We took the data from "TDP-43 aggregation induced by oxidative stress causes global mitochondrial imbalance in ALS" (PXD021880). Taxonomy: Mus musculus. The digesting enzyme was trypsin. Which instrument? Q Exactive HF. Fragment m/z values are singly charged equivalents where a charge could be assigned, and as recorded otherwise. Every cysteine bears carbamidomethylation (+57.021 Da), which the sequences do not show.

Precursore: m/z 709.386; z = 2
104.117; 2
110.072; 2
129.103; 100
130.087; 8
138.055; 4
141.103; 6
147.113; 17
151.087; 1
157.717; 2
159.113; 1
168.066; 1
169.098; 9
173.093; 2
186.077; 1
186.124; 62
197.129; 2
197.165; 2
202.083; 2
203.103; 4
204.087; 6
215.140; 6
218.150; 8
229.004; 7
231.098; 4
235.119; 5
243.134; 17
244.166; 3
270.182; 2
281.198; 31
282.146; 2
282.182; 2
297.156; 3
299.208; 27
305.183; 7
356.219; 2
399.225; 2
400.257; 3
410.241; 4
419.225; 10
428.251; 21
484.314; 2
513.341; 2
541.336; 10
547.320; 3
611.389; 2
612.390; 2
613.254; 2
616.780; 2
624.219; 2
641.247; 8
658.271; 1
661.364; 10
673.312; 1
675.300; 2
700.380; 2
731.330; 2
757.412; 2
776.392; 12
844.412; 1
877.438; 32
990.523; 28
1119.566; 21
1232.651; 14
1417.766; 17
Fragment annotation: 147.11 (y1 +K), 218.15 (y2 +A), 305.18 (y3 +S), 419.23 (y4 +N), 547.32 (y5 +K), 661.36 (y6 +N), 776.39 (y7 +D), 877.44 (y8 +T), 990.52 (y9 +I), 1119.57 (y10 +E), 1232.65 (y11 +L), 186.12 (b2 +GK), 299.21 (b3 +L), 428.25 (b4 +E), 541.34 (b5 +I), 757.41 (b7 +TD), 129.10 (y1-H2O), 130.09 (y1-NH3), 169.10 (b2-NH3), 281.20 (b3-H2O), 282.18 (b3-NH3), 410.24 (b4-H2O), 400.26 (a4), 513.34 (a5), 700.38 (p-H2O++), 1417.77 (p), 197.13 (int. IT-H2O), 202.08 (int. NS), 215.14 (int. IT), 243.13 (int. LE), 356.22 (int. LEI), 484.31 (int. KLEI)
Best candidate: GKLEITDNKNSAK, 0.99
Modifications: none | Calculated mass: 1416.7573 Da | Explained intensity: 85% | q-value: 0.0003 | Measured neutral mass: 1416.757 Da | Order not fixed by the main ion series: G1-K2